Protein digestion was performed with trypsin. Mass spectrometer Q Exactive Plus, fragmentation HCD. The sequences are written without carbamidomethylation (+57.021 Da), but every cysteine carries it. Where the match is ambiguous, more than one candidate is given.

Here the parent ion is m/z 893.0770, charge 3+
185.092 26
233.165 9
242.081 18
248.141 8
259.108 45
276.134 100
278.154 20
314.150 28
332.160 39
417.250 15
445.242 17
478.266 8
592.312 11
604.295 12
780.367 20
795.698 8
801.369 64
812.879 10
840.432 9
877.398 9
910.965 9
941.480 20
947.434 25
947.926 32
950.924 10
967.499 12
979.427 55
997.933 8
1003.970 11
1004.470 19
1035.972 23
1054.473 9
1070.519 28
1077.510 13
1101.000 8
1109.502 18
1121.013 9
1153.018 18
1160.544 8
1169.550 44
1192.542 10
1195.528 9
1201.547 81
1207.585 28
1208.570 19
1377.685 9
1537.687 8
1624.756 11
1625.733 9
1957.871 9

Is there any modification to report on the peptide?
Yes, the peptide has oxidation on M8.

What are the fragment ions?
278.154 -> y2 +MK, 478.266 -> y4 +SI, 592.312 -> y5 +N, 840.432 -> y7 +TF, 941.480 -> y8 +T, 1070.519 -> y9 +E, 1207.585 -> y10 +H, 604.295 -> y10²⁺, 1377.685 -> y12 +GI, 1624.756 -> y14 +SC, 812.879 -> y14²⁺, 877.398 -> y15²⁺ +E, 950.924 -> y16²⁺ +M[+15.9949], 1957.871 -> y17 +G, 979.427 -> y17²⁺, 1035.972 -> y18²⁺ +L, 1109.502 -> y19²⁺ +F, 1153.018 -> y20²⁺ +S, 1201.547 -> y21²⁺ +P, 801.369 -> y21³⁺, 276.134 -> b2 +FQ, 947.434 -> y17-CH4SO²⁺, 1003.970 -> y18-CH4SO²⁺, 1077.510 -> y19-CH4SO²⁺, 1101.000 -> y19-NH3²⁺, 1169.550 -> y21-CH4SO²⁺, 1192.542 -> y21-H2O²⁺, 259.108 -> b2-NH3, 248.141 -> a2, 185.092 -> internal PS, 314.150 -> internal PSF-H2O, 332.160 -> internal PSF, 445.242 -> internal PSFL, 1004.470 -> y18-CH4SO²⁺ isotope

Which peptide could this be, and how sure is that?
{"FQPSFLGM[+15.9949]ESCGIHETTFNSIMK": "99%"}